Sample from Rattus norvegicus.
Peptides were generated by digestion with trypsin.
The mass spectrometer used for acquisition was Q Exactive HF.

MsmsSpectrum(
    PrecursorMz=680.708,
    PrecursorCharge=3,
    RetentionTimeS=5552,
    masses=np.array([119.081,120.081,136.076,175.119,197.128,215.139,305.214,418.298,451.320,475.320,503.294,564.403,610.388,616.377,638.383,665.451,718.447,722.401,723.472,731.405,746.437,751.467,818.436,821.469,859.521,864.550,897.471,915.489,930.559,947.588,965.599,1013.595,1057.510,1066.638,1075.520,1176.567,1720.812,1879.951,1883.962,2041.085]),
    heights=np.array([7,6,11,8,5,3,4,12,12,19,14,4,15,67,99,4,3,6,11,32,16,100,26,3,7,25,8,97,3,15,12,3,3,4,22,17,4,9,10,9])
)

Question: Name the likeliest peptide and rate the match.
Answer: (tmtpro)-LGYILTC(cam)PSN(deam)LGTGLR [very strong]

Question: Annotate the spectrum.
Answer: 136.076: Y immonium, 175.119: y1+, 197.128: internal LT-H2O, 215.139: internal LT, 305.214: whole tag, 418.298: b1+, 475.320: b2+, 503.294: y5+, 610.388: a3+, 616.377: y6+, 638.383: b3+, 723.472: a4+, 731.405: y7+, 751.467: b4+, 818.436: y8+, 864.550: b5+, 897.471: y9-H2O+, 915.489: y9+, 947.588: b6-H2O+, 965.599: b6+, 1057.510: y10-H2O+, 1075.520: y10+, 1176.567: y11+

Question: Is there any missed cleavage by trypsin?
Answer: There are none.

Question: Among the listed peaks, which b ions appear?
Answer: b1, b2, b3, b4, b5 and b6.